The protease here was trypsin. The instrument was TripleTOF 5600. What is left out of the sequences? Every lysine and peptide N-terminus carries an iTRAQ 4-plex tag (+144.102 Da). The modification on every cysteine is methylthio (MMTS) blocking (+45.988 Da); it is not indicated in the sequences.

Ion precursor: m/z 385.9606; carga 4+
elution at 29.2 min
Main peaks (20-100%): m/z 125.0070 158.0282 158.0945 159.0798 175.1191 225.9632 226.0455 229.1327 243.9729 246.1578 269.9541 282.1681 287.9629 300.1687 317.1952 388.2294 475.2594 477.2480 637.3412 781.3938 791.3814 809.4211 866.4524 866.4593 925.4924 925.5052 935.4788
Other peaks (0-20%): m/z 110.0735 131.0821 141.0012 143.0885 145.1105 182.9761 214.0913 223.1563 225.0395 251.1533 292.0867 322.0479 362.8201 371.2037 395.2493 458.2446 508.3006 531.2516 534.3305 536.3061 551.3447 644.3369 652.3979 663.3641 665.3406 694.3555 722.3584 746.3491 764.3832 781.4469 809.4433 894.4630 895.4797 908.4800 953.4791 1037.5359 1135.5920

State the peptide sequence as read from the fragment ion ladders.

The precursor ion (m/z 385.9606, charge 4+) has a neutral mass of 1539.813 Da.

y ions read from the C-terminal end; the starting point is water plus a proton (19.018):
y1 175.1191: +156.1013 = R
y2 246.1578: +71.0387 = A
y3 317.1952: +71.0374 = A
y4 388.2294: +71.0342 = A
y5 475.2594: +87.0300 = S
Last y ion to MH+: 1065.56 = a gap (residues unknown)

Beginning at a proton (1.007), read the b ions from the N-terminus:
b1 282.1681: +281.1608 = H with the terminal +144.10
b2 395.2493: +113.0812 = L/I
b3 551.3447: +156.0954 = R
b5 809.4433: +258.0986 = a gap consistent with E + E
b6 866.4593: +57.0160 = G
b7 953.4791: +87.0198 = S

The complement of y 475.2594 lies 113.09 from b 953.4791: L/I

These singly charged ions give only part of the sequence: HLR[258.0986 Da]GSLSAAAR. L is written for L/I.

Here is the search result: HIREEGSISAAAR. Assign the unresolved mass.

Gap 258.0986 -> EE (258.085)
Its calculated mass is 1539.824 Da, and the precursor gives 1539.813.

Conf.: 99%
Ions assigned: imm(H) at 110.0735; cleaved tag at 145.1105; y(1)-NH3 at 158.0945; y(1) at 175.1191; y(2)-NH3 at 229.1327; y(2) at 246.1578; b(1) at 282.1681; y(3)-NH3 at 300.1687; y(3) at 317.1952; y(4)-NH3 at 371.2037; y(4) at 388.2294; b(2) at 395.2493; y(5)-NH3 at 458.2446; y(5) at 475.2594; b(7)²⁺ at 477.2480; b(3)-NH3 at 534.3305; b(3) at 551.3447; b(4)-NH3 at 663.3641; a(5) at 781.4469; b(5) at 809.4433; b(6) at 866.4593; a(7) at 925.4924; b(7)-H2O at 935.4788; b(7) at 953.4791; b(9)-H2O at 1135.5920